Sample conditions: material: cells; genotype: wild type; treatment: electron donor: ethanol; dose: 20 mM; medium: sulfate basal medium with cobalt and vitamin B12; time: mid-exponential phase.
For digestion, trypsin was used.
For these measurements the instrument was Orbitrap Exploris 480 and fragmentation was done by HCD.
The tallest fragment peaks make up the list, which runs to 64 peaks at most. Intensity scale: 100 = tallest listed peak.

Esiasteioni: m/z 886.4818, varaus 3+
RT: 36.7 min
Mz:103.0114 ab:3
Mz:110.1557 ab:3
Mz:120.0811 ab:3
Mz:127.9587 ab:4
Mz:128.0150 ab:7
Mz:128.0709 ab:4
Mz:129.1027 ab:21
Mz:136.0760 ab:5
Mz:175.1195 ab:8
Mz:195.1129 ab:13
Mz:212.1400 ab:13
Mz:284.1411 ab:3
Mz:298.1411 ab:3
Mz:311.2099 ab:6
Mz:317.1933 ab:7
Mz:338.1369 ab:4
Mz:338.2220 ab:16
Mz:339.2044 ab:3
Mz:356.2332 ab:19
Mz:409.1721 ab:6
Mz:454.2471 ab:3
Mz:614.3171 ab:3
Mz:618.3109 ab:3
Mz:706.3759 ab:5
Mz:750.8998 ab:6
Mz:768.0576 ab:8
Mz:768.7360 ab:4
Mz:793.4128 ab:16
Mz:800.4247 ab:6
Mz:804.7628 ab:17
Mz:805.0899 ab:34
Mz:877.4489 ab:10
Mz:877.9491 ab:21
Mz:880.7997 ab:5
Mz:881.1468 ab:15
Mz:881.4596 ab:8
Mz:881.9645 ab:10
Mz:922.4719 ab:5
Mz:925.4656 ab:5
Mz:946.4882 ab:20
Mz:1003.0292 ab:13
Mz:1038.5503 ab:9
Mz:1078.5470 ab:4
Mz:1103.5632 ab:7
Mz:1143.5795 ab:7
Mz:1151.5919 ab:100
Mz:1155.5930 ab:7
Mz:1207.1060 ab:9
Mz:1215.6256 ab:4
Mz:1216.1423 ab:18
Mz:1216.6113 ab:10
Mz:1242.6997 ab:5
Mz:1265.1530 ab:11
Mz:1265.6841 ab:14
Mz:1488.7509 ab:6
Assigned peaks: imm F at 120.0811; imm Y at 136.0760; y1 at 175.1195; internal-PEA at 298.1411; y3 at 317.1933; b3-H2O at 338.2220; b3-NH3 at 339.2044; b3 at 356.2332; y14²⁺ at 750.8998; y15²⁺ at 800.4247; precursor-NH3³⁺ at 880.7997; y16²⁺ at 881.9645; y17²⁺ at 946.4882; y18²⁺ at 1003.0292; y19²⁺ at 1038.5503; y21²⁺ at 1151.5919; y22-NH3²⁺ at 1207.1060; y22²⁺ at 1215.6256; y23²⁺ at 1265.1530
Match: KVQPEAIEYVNLLFAPEAGRDAAR
Confidence: 90%
Mods: none; Calculated mass: 2656.3973 Da; Precursor mass error: +9.9 ppm; Backbone bonds with an ion: 11 of 23; Protein match: Acyl-CoA dehydrogenase (C3Y92_01775, A0A4P6HGH3); Observed mass: 2656.424 Da